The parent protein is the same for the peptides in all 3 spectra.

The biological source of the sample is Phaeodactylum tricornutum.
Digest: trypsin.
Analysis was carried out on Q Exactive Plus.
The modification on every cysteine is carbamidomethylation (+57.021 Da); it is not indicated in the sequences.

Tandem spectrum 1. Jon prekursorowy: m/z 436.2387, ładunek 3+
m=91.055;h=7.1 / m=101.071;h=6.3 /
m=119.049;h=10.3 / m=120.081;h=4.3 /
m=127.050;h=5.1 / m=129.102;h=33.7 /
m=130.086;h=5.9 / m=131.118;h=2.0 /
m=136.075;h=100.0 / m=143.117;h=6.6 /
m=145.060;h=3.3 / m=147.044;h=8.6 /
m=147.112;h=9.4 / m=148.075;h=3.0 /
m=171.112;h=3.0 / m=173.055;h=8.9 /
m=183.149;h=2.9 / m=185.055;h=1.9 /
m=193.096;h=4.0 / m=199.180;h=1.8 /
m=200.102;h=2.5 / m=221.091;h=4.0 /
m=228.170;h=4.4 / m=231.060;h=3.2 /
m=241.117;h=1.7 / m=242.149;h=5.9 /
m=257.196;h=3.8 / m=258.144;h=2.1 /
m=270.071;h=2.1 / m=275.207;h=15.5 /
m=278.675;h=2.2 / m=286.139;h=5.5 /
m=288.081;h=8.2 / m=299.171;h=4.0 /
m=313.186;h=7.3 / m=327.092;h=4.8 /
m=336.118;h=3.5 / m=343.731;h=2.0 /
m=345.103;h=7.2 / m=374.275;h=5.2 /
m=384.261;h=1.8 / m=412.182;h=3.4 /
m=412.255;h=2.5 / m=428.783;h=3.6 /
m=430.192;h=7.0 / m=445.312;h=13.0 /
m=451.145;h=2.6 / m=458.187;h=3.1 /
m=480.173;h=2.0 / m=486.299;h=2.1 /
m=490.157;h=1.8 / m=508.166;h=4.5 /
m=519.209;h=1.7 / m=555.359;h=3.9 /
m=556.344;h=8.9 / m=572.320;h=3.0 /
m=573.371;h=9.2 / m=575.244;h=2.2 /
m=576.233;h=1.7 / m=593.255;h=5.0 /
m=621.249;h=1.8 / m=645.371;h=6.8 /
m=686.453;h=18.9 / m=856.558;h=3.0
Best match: YGDDGILQAVKK (99%)
Peaks accounted for: 147.11 y1; 275.21 y2; 374.28 y3; 445.31 y4; 573.37 y5; 686.45 y6; 343.73 y6^2; 856.56 y8; 428.78 y8^2; 486.30 y9^2; 572.32 y11^2; 221.09 b2; 336.12 b3; 451.15 b4; 508.17 b5; 621.25 b6; 129.10 y1-H2O; 130.09 y1-NH3; 257.20 y2-H2O; 556.34 y5-NH3; 278.68 y5-NH3^2; 490.16 b5-H2O; 193.10 a2; 480.17 a5; 593.26 a6; 143.12 internal GI-CO; 145.06 internal GD-CO; 171.11 internal GI; 173.06 internal GD; 200.10 internal QA; 228.17 internal VK; 231.06 internal DD; 242.15 internal LQ; 286.14 internal DGI; 288.08 internal GDD; 299.17 internal QAV; 313.19 internal LQA; 345.10 internal GDDG; 412.26 internal GILQ; 101.07 immonium Q; 136.08 immonium Y

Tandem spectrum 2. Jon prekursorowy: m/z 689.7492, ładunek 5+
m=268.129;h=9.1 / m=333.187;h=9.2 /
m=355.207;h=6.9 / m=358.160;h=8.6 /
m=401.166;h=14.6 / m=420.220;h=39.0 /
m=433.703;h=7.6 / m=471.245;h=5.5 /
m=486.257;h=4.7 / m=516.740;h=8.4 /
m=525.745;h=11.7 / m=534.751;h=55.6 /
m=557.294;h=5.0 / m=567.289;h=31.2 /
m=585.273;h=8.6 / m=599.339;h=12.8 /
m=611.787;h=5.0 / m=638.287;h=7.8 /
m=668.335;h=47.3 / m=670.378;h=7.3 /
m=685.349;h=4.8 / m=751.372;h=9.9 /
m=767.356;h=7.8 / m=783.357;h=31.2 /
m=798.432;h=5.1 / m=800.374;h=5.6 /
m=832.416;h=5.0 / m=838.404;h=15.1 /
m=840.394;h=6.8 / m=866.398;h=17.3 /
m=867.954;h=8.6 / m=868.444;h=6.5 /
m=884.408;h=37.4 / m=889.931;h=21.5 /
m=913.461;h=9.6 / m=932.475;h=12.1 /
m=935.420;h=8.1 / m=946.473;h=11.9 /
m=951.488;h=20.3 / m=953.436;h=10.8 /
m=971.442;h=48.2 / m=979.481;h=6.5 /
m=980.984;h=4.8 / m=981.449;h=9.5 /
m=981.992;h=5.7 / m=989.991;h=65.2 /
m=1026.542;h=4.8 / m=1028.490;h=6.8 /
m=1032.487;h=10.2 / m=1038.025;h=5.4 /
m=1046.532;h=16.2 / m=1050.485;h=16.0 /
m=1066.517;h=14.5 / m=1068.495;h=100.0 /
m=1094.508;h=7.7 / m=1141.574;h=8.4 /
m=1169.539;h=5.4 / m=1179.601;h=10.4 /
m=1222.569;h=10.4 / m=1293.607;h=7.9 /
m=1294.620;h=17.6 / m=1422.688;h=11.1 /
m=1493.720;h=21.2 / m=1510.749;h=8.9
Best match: TVVTDHNAIDLDQAKIEDLLATPSTDTFSSAR (99%)
Peaks accounted for: 333.19 y3; 420.22 y4; 567.29 y5; 668.34 y6; 783.36 y7; 884.41 y8; 971.44 y9; 1068.50 y10; 534.75 y10^2; 1169.54 y11; 585.27 y11^2; 838.40 b8; 951.49 b9; 1066.52 b10; 1179.60 b11; 1294.62 b12; 1422.69 b13; 1493.72 b14; 867.95 b16^2; 932.48 b17^2; 989.99 b18^2; 1046.53 b19^2; 866.40 y8-H2O; 433.70 y8-H2O^2; 953.44 y9-H2O; 1050.49 y10-H2O; 525.75 y10-H2O^2; 1222.57 y12-H2O; 611.79 y12-H2O^2; 980.98 b18-H2O^2; 1038.03 b19-NH3^2; 358.16 internal IED; 401.17 internal PSTD; 471.25 internal IEDL; 486.26 internal KIED

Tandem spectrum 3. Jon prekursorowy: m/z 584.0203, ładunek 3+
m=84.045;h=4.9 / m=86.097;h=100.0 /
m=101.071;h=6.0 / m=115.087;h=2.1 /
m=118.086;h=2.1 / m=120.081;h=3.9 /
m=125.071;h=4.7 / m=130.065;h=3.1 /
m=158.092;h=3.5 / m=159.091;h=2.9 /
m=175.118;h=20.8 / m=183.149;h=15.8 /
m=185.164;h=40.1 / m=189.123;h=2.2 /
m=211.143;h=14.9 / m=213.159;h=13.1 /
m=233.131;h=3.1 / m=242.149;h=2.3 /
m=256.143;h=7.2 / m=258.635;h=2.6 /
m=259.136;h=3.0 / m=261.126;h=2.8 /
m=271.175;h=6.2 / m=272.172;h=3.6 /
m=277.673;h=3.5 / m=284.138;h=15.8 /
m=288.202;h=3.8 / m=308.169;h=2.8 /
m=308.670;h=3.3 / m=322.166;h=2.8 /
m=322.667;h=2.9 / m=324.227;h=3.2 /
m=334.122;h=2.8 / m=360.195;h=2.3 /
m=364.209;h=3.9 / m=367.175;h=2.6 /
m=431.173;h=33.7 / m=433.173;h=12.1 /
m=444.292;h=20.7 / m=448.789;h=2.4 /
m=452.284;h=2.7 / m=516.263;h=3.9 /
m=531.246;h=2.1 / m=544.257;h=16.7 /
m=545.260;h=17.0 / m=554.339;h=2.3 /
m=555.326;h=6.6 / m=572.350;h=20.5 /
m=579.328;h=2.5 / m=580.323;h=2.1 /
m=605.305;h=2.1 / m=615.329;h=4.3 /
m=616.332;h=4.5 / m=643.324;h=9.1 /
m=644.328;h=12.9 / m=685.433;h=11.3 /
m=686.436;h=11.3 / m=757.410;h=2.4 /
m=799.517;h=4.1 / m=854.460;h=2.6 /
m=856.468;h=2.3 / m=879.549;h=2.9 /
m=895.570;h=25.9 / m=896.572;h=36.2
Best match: IVPWM(+15.99)IVPLIQGVLR (99%)
Peaks accounted for: 175.12 y1; 288.20 y2; 444.29 y4; 572.35 y5; 685.43 y6; 895.57 y8; 213.16 b2; 643.32 b5; 158.09 y1-NH3; 271.18 y2-NH3; 555.33 y5-NH3; 579.33 b5-CH4SO; 185.16 a2; 615.33 a5; 183.15 internal PL-CO; 211.14 internal PL; 233.13 internal M(+15.99)I-CO; 242.15 internal IQ; 256.14 internal PW-CO; 261.13 internal M(+15.99)I; 284.14 internal PW; 324.23 internal PLI; 334.12 internal WM(+15.99); 360.20 internal M(+15.99)IV; 431.17 internal PWM(+15.99); 452.28 internal PLIQ; 544.26 internal PWM(+15.99)I; 84.05 immonium Q-NH3; 86.10 immonium L/I; 101.07 immonium Q; 159.09 immonium W

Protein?
Iron starvation induced protein (ISIP2A, B7FYL2).

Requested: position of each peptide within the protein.
TVVTDHNAIDLDQAKIEDLLATPSTDTFSSAR (37-68), YGDDGILQAVKK (246-257), IVPWMIVPLIQGVLR (376-390).

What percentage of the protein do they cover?
11% coverage, from 59 of 537 residues.